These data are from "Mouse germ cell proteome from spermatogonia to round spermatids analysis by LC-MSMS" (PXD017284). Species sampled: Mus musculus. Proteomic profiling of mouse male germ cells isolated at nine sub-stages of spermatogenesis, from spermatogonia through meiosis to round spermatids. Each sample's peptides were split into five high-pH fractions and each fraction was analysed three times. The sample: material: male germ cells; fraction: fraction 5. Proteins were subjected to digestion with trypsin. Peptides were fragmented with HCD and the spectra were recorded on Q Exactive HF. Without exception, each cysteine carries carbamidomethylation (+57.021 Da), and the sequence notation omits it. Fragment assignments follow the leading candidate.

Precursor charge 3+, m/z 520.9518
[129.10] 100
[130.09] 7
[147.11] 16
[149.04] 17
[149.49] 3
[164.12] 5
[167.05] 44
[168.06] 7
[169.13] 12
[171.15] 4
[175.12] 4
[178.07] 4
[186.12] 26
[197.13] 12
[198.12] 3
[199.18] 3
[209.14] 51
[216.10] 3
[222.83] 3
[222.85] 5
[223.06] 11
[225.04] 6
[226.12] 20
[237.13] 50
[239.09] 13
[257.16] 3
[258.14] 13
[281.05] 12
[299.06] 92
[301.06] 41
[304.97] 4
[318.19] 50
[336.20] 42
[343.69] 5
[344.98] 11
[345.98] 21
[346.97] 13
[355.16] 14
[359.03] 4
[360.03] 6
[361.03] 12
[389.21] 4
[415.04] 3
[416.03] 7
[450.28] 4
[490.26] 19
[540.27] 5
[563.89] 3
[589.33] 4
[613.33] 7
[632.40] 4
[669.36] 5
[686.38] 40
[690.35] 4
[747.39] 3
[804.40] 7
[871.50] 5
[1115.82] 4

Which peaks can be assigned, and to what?
147.11 is y1 | 389.21 is y3 | 490.26 is y4 | 589.33 is y5 | 686.38 is y6 | 343.69 is y6 2+ | 871.50 is y8 | 613.33 is y11 2+ | 237.13 is b2 | 336.20 is b3 | 690.35 is b6 | 129.10 is y1-H2O | 130.09 is y1-NH3 | 257.16 is y2-H2O | 258.14 is y2-NH3 | 669.36 is y6-NH3 | 318.19 is b3-H2O | 209.14 is a2 | 355.16 is int. PQE | 540.27 is int. PQEGK

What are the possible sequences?
HVVPQEGKPVTNQK
Probability: 99%